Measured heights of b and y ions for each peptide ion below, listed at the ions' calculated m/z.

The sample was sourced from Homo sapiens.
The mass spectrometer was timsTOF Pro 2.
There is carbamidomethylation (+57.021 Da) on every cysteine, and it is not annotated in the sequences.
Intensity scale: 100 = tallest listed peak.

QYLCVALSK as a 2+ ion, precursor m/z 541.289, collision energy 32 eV
- m/z 234.145 intensiteit 39 y2+
- m/z 292.129 intensiteit 22 b2+
- m/z 347.229 intensiteit 37 y3+
- m/z 405.213 intensiteit 40 b3+
- m/z 418.266 intensiteit 67 y4+
- m/z 517.334 intensiteit 14 y5+
- m/z 677.365 intensiteit 100 y6+
- m/z 735.349 intensiteit 35 b6+
- m/z 790.449 intensiteit 37 y7+
- m/z 848.433 intensiteit 21 b7+
- m/z 935.466 intensiteit 22 b8+
- m/z 953.512 intensiteit 19 y8+

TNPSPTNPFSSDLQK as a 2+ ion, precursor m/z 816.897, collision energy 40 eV
- m/z 677.346 intensiteit 57 y6+
- m/z 712.326 intensiteit 70 b7+
- m/z 824.415 intensiteit 100 y7+
- m/z 921.468 intensiteit 90 y8+
- m/z 1320.643 intensiteit 89 y12+
- m/z 1358.622 intensiteit 53 b13+
- m/z 1417.696 intensiteit 11 y13+

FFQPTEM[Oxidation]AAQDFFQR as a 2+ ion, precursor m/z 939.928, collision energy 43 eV
- m/z 423.203 intensiteit 67 b3+
- m/z 450.246 intensiteit 87 y3+
- m/z 597.314 intensiteit 85 y4+
- m/z 712.341 intensiteit 64 y5+
- m/z 840.400 intensiteit 49 y6+
- m/z 911.437 intensiteit 63 y7+
- m/z 982.474 intensiteit 9 y8+
- m/z 1129.510 intensiteit 100 y9+
- m/z 1258.552 intensiteit 48 y10+
- m/z 1456.653 intensiteit 36 y12+

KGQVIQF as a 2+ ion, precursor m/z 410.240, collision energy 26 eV
- m/z 294.145 intensiteit 47 y2+
- m/z 314.182 intensiteit 80 b3+
- m/z 407.229 intensiteit 46 y3+
- m/z 413.251 intensiteit 100 b4+
- m/z 526.335 intensiteit 79 b5+
- m/z 654.393 intensiteit 40 b6+